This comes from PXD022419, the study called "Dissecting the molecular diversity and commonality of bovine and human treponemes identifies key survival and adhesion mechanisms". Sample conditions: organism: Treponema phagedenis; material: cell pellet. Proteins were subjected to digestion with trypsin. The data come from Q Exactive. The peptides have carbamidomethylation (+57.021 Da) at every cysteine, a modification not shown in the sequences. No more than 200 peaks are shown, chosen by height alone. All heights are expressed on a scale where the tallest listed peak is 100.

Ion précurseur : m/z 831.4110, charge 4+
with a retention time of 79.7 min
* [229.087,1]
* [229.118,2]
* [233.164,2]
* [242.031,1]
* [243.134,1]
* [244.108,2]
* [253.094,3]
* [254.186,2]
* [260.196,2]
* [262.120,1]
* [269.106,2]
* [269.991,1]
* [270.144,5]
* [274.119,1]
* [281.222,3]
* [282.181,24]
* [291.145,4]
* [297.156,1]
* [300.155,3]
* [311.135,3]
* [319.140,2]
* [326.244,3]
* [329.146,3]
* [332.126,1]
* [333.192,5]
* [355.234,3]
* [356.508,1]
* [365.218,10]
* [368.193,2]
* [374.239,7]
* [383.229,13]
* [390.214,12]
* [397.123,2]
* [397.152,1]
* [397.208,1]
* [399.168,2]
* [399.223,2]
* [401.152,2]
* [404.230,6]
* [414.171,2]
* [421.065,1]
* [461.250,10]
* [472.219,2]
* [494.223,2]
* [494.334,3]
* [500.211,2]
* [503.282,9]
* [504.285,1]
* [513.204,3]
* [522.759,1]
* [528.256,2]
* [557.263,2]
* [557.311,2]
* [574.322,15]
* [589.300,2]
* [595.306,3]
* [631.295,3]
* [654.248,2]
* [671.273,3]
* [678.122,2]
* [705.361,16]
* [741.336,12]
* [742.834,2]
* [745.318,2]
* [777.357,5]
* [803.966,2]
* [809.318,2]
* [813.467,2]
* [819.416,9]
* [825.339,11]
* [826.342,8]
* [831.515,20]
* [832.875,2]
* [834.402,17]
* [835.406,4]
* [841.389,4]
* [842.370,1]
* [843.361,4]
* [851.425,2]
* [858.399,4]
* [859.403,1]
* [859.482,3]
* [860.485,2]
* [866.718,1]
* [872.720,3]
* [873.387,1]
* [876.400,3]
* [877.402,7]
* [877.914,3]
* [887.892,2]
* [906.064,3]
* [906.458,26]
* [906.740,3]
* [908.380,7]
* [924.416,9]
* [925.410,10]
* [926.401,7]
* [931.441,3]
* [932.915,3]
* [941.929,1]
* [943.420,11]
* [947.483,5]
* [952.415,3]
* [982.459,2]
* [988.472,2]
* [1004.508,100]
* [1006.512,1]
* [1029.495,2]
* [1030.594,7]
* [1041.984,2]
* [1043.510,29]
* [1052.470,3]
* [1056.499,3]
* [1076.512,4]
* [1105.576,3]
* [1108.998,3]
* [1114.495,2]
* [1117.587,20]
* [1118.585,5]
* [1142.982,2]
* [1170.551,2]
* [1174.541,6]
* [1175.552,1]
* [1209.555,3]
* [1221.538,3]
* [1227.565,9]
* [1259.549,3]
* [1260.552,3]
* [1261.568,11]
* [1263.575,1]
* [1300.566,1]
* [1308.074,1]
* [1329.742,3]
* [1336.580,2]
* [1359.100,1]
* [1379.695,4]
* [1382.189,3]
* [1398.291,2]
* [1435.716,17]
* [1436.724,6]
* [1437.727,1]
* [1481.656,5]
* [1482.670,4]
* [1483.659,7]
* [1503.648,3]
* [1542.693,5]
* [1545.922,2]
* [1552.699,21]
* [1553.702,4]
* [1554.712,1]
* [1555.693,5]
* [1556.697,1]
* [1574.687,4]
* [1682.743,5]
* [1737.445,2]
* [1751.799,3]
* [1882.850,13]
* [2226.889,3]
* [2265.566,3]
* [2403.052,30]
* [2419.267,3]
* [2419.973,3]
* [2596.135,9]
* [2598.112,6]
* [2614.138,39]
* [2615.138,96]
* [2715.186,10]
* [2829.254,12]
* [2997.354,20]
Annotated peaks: 282.181 -> internal IPA, 326.244 -> b3, 333.192 -> y2, 383.229 -> internal PAIT, 390.214 -> y3, 399.168 -> internal PDW, 461.250 -> y4, 494.334 -> b5, 500.211 -> internal TPDW, 557.311 -> y5-NH3, 595.306 -> internal PAITPD, 631.295 -> y12²⁺, 741.336 -> y14²⁺, 819.416 -> y8, 876.400 -> y17²⁺, 906.064 -> y25³⁺, 906.458 -> y9, 1043.510 -> y10, 1108.998 -> y21²⁺, 1174.541 -> y11, 1175.552 -> y11 isotope, 1259.549 -> y23²⁺, 1261.568 -> y12, 1308.074 -> y24²⁺, 1481.656 -> y14, 1482.670 -> y14 isotope, 1552.699 -> y15, 1553.702 -> y15 isotope, 1554.712 -> y15 2nd isotope, 1751.799 -> y17, 2403.052 -> y22, 2598.112 -> y24-NH3, 2615.138 -> y24, 2829.254 -> y26, 2997.354 -> y28
Top hit: VLIPAITPDWNSLEAQAGYSMHSGGMLAGWK with a sodium ion in place of a proton (+21.982 Da) (unlocalised)
Confidence: very likely, 90%
Protein match: NAD(P)-dependent alcohol dehydrogenase (adh, A0A0B7H1Q9) | Precursor neutral mass: 3321.615 Da